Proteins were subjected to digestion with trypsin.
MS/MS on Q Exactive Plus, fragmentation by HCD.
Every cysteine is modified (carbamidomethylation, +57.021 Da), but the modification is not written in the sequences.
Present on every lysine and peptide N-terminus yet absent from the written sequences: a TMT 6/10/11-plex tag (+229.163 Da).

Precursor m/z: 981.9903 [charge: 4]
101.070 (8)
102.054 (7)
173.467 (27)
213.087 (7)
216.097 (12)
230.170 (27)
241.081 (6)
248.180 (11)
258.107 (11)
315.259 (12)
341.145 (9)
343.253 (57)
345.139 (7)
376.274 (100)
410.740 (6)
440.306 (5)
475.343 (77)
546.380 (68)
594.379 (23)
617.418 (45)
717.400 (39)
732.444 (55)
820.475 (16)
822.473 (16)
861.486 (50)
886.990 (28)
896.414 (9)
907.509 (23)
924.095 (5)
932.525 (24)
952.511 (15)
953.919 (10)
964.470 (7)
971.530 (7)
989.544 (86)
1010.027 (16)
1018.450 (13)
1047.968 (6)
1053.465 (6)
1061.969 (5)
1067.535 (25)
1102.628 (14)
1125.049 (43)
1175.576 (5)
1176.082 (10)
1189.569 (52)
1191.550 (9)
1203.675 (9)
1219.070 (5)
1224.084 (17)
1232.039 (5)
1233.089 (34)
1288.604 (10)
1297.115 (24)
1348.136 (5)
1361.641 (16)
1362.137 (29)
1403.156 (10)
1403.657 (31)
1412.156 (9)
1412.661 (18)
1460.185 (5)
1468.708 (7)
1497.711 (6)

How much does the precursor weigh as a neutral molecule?
3923.932 Da, the result of (m/z minus 1.00728) times 4.

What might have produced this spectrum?
LPPGPESPTTARPLEMDDDESQETLGAEDAAVK (prob. 99%)

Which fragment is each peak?
376.274 y1 | 989.544 y8 | 475.343 y2 | 546.380 y3 | 343.253 b1 | 732.444 y5 | 1189.569 b20²⁺ | 861.486 y6 | 617.418 y4 | 1125.049 b19²⁺ | 717.400 b12²⁺ | 1233.089 b21²⁺ | 1403.657 b24-NH3²⁺ | 1362.137 b23²⁺ iso1 | 886.990 b15²⁺ | 230.170 tag ion | 1067.535 b18²⁺ | 932.525 y7 | 1297.115 b22²⁺ | 594.379 b4 | 907.509 b7 | 1412.661 b24²⁺ iso1 | 1224.084 b21-H2O²⁺ | 1010.027 b17²⁺ | 822.473 b14²⁺ | 820.475 b6 | 1361.641 b23²⁺ | 952.511 b16²⁺ | 1102.628 y9 | 216.097 SQ internal | 315.259 a1 | 258.107 QE internal | 1403.156 b24-H2O²⁺ | 1288.604 b22-NH3²⁺ | 1412.156 b24²⁺ | 1203.675 y10 | 101.070 imm Q | 1468.708 b25²⁺ | 102.054 imm E | 345.139 ESQ internal | 971.530 y8-H2O | 1460.185 b25-NH3²⁺ | 440.306 b2

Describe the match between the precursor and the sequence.
The calculated m/z comes out at 981.9911, for an error of -0.8 ppm.